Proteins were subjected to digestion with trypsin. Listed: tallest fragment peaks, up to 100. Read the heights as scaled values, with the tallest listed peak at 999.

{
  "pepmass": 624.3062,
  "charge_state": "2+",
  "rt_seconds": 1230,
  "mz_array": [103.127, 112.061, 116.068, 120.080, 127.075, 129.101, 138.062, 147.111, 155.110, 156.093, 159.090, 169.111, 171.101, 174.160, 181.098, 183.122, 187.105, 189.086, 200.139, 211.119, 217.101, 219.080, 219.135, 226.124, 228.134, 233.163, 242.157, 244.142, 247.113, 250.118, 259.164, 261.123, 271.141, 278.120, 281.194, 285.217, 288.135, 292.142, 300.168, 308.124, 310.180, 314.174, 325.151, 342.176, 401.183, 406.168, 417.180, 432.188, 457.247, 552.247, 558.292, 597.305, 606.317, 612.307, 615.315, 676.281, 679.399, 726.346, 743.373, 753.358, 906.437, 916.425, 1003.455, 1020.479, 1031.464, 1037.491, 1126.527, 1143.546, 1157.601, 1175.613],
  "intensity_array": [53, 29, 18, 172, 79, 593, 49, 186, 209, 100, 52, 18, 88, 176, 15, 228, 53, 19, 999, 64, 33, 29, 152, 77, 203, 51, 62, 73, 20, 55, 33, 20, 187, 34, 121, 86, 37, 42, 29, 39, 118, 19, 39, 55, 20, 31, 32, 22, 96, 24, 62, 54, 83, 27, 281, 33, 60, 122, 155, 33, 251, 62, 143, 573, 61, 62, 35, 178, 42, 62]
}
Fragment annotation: 120.080 -> imm. F; 129.101 -> y1-H2O; 147.111 -> y1; 200.139 -> a2; 228.134 -> b2; 310.180 -> y2; 325.151 -> b3-NH3; 342.176 -> b3; 457.247 -> y3; 558.292 -> y4; 597.305 -> y5-H2O; 615.315 -> y5; 726.346 -> y6-NH3; 743.373 -> y6; 906.437 -> y7; 1003.455 -> y8-NH3; 1020.479 -> y8
Leading candidate: NINYQGTFYK (firm)
Modifications: none; Formula: C58H82N14O17; Calculated monoisotopic mass: 1246.5982 Da; Precursor error: -0.3 ppm; Backbone bonds with an ion: 8 of 9; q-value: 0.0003; Neutral mass: 1246.598 Da; Stretches of unproven order: N1-I2